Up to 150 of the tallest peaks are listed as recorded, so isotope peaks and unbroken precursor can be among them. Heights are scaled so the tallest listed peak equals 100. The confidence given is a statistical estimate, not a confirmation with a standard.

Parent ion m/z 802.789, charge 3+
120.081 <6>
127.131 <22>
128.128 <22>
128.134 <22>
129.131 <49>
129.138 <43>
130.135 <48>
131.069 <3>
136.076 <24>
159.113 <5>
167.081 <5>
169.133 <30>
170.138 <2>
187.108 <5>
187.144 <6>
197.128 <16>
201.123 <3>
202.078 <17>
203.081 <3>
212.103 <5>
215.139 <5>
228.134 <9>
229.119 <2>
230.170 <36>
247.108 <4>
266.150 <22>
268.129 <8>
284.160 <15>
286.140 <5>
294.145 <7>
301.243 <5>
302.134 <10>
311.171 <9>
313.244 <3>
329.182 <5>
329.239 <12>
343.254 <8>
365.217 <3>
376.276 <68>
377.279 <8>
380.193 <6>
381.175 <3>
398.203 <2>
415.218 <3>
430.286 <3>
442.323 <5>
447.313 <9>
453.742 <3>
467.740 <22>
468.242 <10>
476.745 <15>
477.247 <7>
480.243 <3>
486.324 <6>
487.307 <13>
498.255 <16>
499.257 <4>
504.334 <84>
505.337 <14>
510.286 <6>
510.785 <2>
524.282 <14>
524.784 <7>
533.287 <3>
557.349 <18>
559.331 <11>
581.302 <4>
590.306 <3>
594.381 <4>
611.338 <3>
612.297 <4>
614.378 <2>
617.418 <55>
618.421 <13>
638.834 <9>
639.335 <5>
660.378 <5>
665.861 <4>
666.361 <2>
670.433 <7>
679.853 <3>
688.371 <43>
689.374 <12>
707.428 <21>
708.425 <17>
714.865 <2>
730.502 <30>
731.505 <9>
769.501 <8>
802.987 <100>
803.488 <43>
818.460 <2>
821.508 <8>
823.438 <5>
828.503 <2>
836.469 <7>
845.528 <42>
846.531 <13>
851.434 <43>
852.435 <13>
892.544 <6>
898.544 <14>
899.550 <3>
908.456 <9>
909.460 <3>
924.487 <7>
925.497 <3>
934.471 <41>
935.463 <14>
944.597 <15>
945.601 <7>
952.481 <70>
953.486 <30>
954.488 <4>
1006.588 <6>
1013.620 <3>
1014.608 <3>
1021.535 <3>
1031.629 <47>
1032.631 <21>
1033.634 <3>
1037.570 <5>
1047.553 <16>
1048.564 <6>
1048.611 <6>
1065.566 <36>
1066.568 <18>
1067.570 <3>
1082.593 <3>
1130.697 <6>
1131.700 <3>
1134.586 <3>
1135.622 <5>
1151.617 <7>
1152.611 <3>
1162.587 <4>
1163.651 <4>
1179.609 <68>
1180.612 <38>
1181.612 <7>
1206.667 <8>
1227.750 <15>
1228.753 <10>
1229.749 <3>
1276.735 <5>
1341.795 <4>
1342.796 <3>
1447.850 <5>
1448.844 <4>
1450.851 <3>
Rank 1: (tmt)-ISEEYTINPVSVDLLQK(tmt)
P(correct): 99%
Modified residues: a TMT 6/10/11-plex tag on the N-terminus and a TMT 6/10/11-plex tag on K17
Elemental formula: C103[13C]8H182N22[15N]2O34
Monoisotopic mass: 2405.3459 Da
Explained intensity: 72%
Bond coverage: 16 of 16
From protein: Probable dual-specificity RNA methyltransferase RlmN (rlmN, A0A1Z3W353)
Residues: 55-71
Fragment ions: 127.131 reporter ion, 128.128 reporter ion, 128.134 reporter ion, 129.131 reporter ion, 129.138 reporter ion, 130.135 reporter ion, 136.076 imm. Y, 159.113 int. VS-CO, 169.133 int. PV-CO, 170.138 int. PV-CO iso1, 187.108 int. VS, 187.144 int. TI-CO, 197.128 int. PV, 201.123 int. DL-CO, 212.103 int. NP, 215.139 int. TI, 228.134 int. IN, 229.119 int. DL, 230.170 intact tag, 266.150 int. PVS-H2O, 284.160 int. PVS, 302.134 int. SVD, 311.171 int. NPV, 329.182 int. TIN, 343.254 b1, 376.276 y1, 377.279 y1 iso1, 398.203 int. NPVS, 415.218 int. SVDL, 430.286 b2, 486.324 y2-H2O, 487.307 y2-NH3, 498.255 int. PVSVD, 499.257 int. PVSVD iso1, 504.334 y2, 505.337 y2 iso1, 559.331 b3, 611.338 int. PVSVDL, 614.378 y9++, 617.418 y3, 618.421 y3 iso1, 660.378 a4, 688.371 b4, 689.374 b4 iso1, 730.502 y4, 731.505 y4 iso1, 823.438 a5, 828.503 y5-NH3, 845.528 y5, 846.531 y5 iso1, 851.434 b5, 852.435 b5 iso1, 924.487 a6, 925.497 a6 iso1, 934.471 b6-H2O, 944.597 y6, 945.601 y6 iso1, 952.481 b6, 953.486 b6 iso1, 954.488 b6 iso2, 1013.620 y7-H2O, 1014.608 y7-NH3, 1031.629 y7, 1032.631 y7 iso1, 1033.634 y7 iso2, 1037.570 a7, 1047.553 b7-H2O, 1048.564 b7-H2O iso1, 1065.566 b7, 1066.568 b7 iso1, 1067.570 b7 iso2, 1130.697 y8, 1131.700 y8 iso1, 1151.617 a8, 1152.611 a8 iso1, 1162.587 b8-NH3, 1179.609 b8, 1180.612 b8 iso1, 1181.612 b8 iso2, 1227.750 y9, 1228.753 y9 iso1, 1229.749 y9 iso2, 1341.795 y10, 1342.796 y10 iso1
Apparently also in the isolation window: (tmt)-VIDLVEPYAK(tmt)/2 at m/z 802.99, with 442.323 b2, 447.313 y2, 557.349 b3, 670.433 b4, 707.428 y4, 769.501 b5, 836.469 y5, 898.544 b6, 1163.651 y8, 1276.735 y9

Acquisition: Sample species: Chryseobacterium sp. P567. Recorded for this sample: strain: WX1; material: cells; time: 24 h; medium: doxycycline degradation medium. Proteins were cut into peptides with trypsin. Mass spectrometer: Orbitrap Exploris 480. Fragmentation method: HCD.